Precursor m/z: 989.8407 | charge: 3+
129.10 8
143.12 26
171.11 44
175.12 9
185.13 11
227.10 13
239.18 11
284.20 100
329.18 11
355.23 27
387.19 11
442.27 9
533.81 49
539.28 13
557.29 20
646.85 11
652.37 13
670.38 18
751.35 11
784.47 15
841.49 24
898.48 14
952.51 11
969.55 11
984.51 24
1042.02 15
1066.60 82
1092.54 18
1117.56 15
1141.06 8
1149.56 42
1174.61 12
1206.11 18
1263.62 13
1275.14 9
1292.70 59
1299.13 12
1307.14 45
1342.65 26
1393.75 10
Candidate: GLLASDLNTDGDM[+15.9949]RVTPEPGAGPTQGLLR
Probability correct: 99%
Competing matches: none
PTMs: oxidation on M13 | Formula: C124H207N37O45S | Theoretical neutral mass: 2966.4767 Da | Precursor mass error: +7.9 ppm | Backbone bonds with an ion: 17 of 28 | Protein match: Transcriptional repressor p66-alpha (GATAD2A, Q86YP4) | Species: Homo sapiens | Stretches of unproven order: G1-L2, G11-D12, M13-V15, P17-E18, G20-A21, P23-L28
Peak identities: 175.12 y1; 784.47 y7; 841.49 y8; 969.55 y10; 1066.60 y11; 533.81 y11(2+); 1292.70 y13; 646.85 y13(2+); 1393.75 y14; 898.48 y17(2+); 984.51 y19(2+); 1042.02 y20(2+); 1092.54 y21(2+); 1149.56 y22(2+); 1206.11 y23(2+); 1263.62 y24(2+); 1307.14 y25(2+); 1342.65 y26(2+); 171.11 b2; 284.20 b3; 355.23 b4; 442.27 b5; 557.29 b6; 670.38 b7; 952.51 y19-64(2+); 1117.56 y22-64(2+); 1275.14 y25-64(2+); 539.28 b6-18; 652.37 b7-18; 143.12 a2; 185.13 int(LA); 227.10 int(PE); 329.18 int(LNT); 387.19 int(LASD)

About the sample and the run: The sample comes from Homo sapiens. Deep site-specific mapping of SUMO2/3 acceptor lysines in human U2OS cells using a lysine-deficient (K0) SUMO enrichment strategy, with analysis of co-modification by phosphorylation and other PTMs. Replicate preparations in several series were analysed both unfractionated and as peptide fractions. Experimental condition: strain: U2OS; material: cells; method: Q Exactive HF; fraction: F2. The proteins had been digested by trypsin. Fragmented by HCD.